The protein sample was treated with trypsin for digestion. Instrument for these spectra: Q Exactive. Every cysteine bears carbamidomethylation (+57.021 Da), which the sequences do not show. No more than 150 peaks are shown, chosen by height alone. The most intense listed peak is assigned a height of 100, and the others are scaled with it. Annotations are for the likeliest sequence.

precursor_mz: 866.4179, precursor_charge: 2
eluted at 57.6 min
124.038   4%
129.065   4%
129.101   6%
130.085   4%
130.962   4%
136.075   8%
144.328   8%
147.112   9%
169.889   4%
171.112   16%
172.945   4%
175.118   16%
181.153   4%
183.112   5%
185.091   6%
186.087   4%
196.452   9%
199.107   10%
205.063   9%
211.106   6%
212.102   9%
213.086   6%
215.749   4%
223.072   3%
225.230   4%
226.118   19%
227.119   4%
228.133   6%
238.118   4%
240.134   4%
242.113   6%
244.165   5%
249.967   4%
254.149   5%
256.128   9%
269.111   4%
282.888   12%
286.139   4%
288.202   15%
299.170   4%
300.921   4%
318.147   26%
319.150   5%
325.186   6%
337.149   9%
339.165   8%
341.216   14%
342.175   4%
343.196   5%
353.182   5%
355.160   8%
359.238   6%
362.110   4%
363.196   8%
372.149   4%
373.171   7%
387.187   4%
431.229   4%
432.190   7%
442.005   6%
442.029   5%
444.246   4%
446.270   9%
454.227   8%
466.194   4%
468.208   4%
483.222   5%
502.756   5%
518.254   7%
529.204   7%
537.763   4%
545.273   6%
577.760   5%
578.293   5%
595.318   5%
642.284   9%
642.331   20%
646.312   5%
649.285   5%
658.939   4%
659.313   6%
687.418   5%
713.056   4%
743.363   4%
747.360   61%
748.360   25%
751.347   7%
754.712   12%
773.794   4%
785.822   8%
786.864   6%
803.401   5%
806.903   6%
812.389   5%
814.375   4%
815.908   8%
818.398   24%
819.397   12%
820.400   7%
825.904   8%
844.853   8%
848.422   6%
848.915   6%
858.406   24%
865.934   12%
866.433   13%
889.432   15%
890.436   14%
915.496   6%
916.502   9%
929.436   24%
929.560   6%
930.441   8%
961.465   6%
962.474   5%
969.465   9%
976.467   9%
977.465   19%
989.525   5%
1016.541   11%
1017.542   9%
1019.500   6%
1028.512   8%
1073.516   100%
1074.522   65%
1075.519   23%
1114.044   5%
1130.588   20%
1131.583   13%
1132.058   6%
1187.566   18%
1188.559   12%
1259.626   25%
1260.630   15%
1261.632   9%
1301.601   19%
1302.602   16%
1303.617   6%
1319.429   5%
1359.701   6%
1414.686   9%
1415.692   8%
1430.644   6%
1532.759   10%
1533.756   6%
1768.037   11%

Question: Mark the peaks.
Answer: 171.112 = b2, 175.118 = y1, 238.118 = internal-PSA-H2O, 240.134 = internal-AAP, 254.149 = b3-CH4SO, 256.128 = internal-PSA, 318.147 = b3, 319.150 = b3 isotope, 342.175 = internal-INN, 363.196 = y3, 431.229 = b4, 432.190 = internal-GM[Oxidation]IN, 545.273 = b5, 595.318 = b6-CH4SO, 642.284 = b6-NH3, 659.313 = b6, 747.360 = y7, 748.360 = y7 isotope, 818.398 = y8, 819.397 = y8 isotope, 820.400 = y8 2nd isotope, 889.432 = y9, 890.436 = y9 isotope, 976.467 = y10, 1073.516 = y11, 1187.566 = y12, 1301.601 = y13, 1302.602 = y13 isotope, 1303.617 = y13 2nd isotope, 1414.686 = y14, 1415.692 = y14 isotope

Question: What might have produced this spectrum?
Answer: {"LGM[Oxidation]INNPSAAPSAETSR": 0.99}
Further peaks fit a co-eluting peptide: APQVDLHSEPPSADGAVASEPNAGQR, 3+, precursor 867.41. Ions: 642.331 = y6, 848.422 = b8, 858.406 = y8, 929.436 = y9, 977.465 = b9, 1028.512 = y10, 1074.522 = b10